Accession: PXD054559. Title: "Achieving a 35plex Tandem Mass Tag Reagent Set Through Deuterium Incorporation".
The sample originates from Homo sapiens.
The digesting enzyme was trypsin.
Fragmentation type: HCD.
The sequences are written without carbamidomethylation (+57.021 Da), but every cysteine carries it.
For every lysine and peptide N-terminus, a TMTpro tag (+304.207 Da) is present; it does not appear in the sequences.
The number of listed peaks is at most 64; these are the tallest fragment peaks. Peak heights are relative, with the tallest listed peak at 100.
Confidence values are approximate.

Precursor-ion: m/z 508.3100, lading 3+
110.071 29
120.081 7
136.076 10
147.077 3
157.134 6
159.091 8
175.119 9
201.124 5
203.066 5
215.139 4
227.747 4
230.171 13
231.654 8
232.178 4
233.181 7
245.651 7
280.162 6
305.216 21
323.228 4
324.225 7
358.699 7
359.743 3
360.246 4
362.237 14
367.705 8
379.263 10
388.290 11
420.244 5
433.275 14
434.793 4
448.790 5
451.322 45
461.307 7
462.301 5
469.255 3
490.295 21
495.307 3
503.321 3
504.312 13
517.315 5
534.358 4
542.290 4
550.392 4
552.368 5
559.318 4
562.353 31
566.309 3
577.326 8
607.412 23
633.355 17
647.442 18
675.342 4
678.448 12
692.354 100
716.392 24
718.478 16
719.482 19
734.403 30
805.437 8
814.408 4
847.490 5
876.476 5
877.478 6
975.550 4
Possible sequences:
- GQSDIAIT[-18.0106]K (prob. 75%)
- other (prob. 25%)
Interpreted peaks: b(4) = 692.354, y(1) = 451.322, b(2) = 490.295, tag ion = 305.216, y(3) = 647.442, y(4) = 718.478, b(1) = 362.237, b(3) = 577.326, b(5) = 805.437, y(3)^2 = 324.225, y(7)^2 = 517.315, a(2) = 462.301, b(6) = 876.476, b(3)-H2O = 559.318, y(2) = 534.358, y(4)^2 = 359.743